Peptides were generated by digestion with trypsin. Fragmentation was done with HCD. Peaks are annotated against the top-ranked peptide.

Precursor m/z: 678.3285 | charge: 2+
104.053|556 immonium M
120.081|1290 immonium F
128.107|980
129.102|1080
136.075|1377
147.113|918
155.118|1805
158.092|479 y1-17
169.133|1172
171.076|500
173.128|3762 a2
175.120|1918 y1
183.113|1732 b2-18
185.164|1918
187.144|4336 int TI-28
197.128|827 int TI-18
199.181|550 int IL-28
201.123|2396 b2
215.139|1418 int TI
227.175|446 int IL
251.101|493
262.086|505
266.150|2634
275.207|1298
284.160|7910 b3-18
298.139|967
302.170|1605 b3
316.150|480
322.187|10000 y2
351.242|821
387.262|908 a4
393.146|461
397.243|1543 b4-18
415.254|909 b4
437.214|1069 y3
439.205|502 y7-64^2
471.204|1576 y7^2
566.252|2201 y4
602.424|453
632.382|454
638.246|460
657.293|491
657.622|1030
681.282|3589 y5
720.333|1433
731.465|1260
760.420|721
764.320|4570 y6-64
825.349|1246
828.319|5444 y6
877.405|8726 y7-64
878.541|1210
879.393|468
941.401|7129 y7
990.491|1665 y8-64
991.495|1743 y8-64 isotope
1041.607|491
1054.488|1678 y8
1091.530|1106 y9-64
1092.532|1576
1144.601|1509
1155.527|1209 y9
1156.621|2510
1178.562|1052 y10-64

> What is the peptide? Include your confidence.
LSTILM[Oxidation]DEDFR [0.99]

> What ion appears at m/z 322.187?
m/z 322.187 represents y2, namely the last 2 residues (FR), charge 1+.

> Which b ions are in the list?
b2, b3 and b4.

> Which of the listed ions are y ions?
y1, y2, y3, y4, y5, y6, y7, y8 and y9.